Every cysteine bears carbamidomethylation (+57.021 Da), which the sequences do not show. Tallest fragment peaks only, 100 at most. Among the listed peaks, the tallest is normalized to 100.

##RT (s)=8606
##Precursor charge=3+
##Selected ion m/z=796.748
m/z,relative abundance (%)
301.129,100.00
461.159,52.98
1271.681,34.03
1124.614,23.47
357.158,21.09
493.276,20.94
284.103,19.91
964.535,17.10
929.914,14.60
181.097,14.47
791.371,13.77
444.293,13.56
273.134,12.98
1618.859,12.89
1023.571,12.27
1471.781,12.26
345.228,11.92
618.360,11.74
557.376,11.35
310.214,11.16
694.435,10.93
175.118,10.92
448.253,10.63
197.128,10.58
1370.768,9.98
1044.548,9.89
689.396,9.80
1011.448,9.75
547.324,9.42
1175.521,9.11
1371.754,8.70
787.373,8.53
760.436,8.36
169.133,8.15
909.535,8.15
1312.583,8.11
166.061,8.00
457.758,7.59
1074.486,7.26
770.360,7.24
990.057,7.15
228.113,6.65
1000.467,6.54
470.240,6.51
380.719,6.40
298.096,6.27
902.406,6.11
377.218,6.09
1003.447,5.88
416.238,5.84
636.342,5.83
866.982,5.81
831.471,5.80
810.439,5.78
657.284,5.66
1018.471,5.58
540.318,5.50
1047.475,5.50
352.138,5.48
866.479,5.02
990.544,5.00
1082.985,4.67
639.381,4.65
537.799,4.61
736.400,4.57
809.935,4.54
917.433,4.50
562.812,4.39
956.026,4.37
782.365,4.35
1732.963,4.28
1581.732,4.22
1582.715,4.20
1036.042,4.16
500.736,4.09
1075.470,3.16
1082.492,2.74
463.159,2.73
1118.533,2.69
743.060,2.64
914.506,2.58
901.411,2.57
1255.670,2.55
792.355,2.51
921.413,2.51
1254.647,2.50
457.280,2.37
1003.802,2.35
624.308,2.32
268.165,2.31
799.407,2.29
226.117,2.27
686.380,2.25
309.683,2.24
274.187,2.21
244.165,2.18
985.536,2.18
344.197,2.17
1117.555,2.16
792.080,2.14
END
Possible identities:
1. YHCPVLFTVFTNNTHIVAVR (confidence 0.99)
Mods: only the fixed ones
Calculated mass: 2387.2209 Da
Bond coverage: 16 of 19
Taxon: Homo sapiens
Measured neutral mass: 2387.222 Da
Explained peaks:
int. PV-CO: 169.133
y1: 175.118
int. PV: 197.128
a2: 273.134
y2: 274.187
int. HC: 298.096
b2: 301.129
int. PVL: 310.214
y3: 345.228
int. CPV: 357.158
y4: 444.293
int. PVLF: 457.280
b3: 461.159
int. CPVL: 470.240
b8-H2O++: 500.736
y5: 557.376
y10++: 562.812
y11++: 636.342
b5: 657.284
y6: 694.435
y13++: 736.400
b6: 770.360
y14++: 809.935
y14++ isotope: 810.439
y15++: 866.479
y15++ isotope: 866.982
y8: 909.535
b7: 917.433
y17-NH3++: 956.026
y17++: 964.535
b8-H2O: 1000.467
b8: 1018.471
y9: 1023.571
y18-NH3++: 1036.042
y18++: 1044.548
b9: 1117.555
y10: 1124.614
y11-NH3: 1254.647
y11: 1271.681
y12: 1370.768
y13: 1471.781
y14: 1618.859

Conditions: Sample origin: Homo sapiens. Experimental condition: strain: K562; treatment: none (nuclear proteome); extract: nuclear extract, FASP digest; method: label-free, SAX fractionation; fraction: SAX pH 4. Digest: trypsin. Ion dissociation was performed by HCD.